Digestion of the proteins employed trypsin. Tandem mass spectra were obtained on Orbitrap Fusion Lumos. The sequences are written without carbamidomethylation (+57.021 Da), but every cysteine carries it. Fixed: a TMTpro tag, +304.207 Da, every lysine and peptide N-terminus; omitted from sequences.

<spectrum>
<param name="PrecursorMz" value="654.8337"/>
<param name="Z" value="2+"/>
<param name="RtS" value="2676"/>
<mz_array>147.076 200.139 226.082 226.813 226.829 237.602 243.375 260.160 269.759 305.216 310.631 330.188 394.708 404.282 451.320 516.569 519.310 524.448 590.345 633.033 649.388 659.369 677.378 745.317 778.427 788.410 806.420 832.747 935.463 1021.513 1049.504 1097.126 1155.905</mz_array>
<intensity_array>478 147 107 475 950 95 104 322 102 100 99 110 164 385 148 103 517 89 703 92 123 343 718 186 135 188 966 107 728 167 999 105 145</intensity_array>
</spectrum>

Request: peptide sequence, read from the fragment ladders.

The neutral mass calculated from the precursor m/z 654.8337 and charge 2+ is 1307.653 Da.

b ions read from the N-terminal end; the starting point is a proton (1.007):
b1 404.282: +403.275 = V with the terminal +304.21
b2 519.310: +115.028 = D
b3 590.345: +71.035 = A
b4 677.378: +87.033 = S
b5 806.420: +129.042 = E
b6 935.463: +129.043 = E
b7 1049.504: +114.041 = N
Gap between the last b ion and the whole peptide (MH+, less water): 241.15 = possibly L/I + Q

From these steps alone: VDASEEN<gap 241.15>.

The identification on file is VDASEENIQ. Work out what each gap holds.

241.15: IQ, 241.143 by calculation
Calculated mass 1307.653 Da; observed 1307.653 Da.

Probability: 99%
Ions assigned: b(7) (1049.504) | b(5) (806.420) | b(6) (935.463) | b(4) (677.378) | b(3) (590.345) | b(2) (519.310) | y(1) (147.076) | b(1) (404.282) | b(4)-H2O (659.369) | y(2) (260.160) | b(5)-H2O (788.410) | a(7) (1021.513) | a(5) (778.427) | a(4) (649.388) | intact tag (305.216)